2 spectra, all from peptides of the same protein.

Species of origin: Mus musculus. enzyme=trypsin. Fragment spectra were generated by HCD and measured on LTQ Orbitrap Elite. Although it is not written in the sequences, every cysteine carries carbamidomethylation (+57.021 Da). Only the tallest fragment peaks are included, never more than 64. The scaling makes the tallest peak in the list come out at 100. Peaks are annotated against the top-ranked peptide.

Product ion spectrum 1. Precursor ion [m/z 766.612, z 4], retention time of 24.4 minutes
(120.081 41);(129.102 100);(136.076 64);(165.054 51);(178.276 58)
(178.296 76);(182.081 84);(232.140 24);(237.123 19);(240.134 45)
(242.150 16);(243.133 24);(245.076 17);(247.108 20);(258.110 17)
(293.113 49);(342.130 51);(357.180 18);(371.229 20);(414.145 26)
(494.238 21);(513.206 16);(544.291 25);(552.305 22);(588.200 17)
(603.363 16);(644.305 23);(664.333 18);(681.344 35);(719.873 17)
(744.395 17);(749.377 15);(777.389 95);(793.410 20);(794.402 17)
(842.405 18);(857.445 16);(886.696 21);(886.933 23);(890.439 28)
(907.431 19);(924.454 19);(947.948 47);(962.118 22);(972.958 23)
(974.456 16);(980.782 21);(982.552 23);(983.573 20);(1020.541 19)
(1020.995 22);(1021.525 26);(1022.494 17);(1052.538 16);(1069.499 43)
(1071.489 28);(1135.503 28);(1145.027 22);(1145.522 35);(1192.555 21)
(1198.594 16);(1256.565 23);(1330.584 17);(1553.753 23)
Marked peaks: 182.081 -> y1 | 552.305 -> y4 | 681.344 -> y5 | 242.150 -> b2 | 357.180 -> b3 | 494.238 -> b4 | 1069.499 -> b9 | 719.873 -> b12++ | 1553.753 -> b13 | 777.389 -> b13++ | 890.439 -> b15++ | 947.948 -> b16++ | 1135.503 -> b19++ | 1256.565 -> b21++ | 293.113 -> y2-H2O | 342.130 -> internal DPE | 371.229 -> internal IEK | 588.200 -> internal PEDMD | 120.081 -> imm. F | 136.076 -> imm. Y
Ranked matches:
- IQDHFNSNIKQLDPEDMDEIEKIEY (near certain, 99%)

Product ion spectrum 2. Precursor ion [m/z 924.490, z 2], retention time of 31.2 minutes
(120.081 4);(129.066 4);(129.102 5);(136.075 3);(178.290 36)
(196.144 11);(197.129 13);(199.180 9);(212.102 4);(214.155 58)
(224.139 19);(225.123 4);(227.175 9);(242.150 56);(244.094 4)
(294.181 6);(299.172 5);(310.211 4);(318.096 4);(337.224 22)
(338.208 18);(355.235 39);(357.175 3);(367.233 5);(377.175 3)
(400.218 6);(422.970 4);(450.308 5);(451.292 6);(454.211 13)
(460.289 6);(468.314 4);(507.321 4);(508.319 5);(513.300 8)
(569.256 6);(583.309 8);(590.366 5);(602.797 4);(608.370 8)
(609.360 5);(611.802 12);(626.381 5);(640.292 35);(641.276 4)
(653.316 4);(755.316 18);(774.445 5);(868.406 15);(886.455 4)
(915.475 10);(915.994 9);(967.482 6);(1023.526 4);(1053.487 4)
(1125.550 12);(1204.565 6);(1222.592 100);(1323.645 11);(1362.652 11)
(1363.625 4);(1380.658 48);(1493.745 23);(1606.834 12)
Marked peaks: 294.181 -> y2 | 454.211 -> y3 | 640.292 -> y4 | 755.316 -> y5 | 868.406 -> y6 | 967.482 -> y7 | 1125.550 -> y9 | 1222.592 -> y10 | 611.802 -> y10++ | 1323.645 -> y11 | 1380.658 -> y12 | 1493.745 -> y13 | 1606.834 -> y14 | 242.150 -> b2 | 355.235 -> b3 | 468.314 -> b4 | 626.381 -> b6 | 129.102 -> y1-H2O | 1204.565 -> y10-H2O | 602.797 -> y10-H2O++ | 653.316 -> y11-H2O++ | 1362.652 -> y12-H2O | 1363.625 -> y12-NH3 | 224.139 -> b2-H2O | 225.123 -> b2-NH3 | 337.224 -> b3-H2O | 338.208 -> b3-NH3 | 450.308 -> b4-H2O | 451.292 -> b4-NH3 | 507.321 -> b5-H2O | 508.319 -> b5-NH3 | 608.370 -> b6-H2O | 609.360 -> b6-NH3 | 214.155 -> a2 | 915.475 -> parent-H2O++ | 199.180 -> internal II-CO | 227.175 -> internal II | 357.175 -> internal TPGT | 583.309 -> internal PGTVLD | 120.081 -> imm. F
Ranked matches:
- QIIIGTPGTVLDWCFK (near certain, 99%)

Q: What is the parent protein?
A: ATP-dependent RNA helicase DDX25 (Ddx25, Q9QY15).

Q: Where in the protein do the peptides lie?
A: QIIIGTPGTVLDWCFK (218-233), IQDHFNSNIKQLDPEDMDEIEKIEY (460-484).

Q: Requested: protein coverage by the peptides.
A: Covered residues: 41/484 (8%).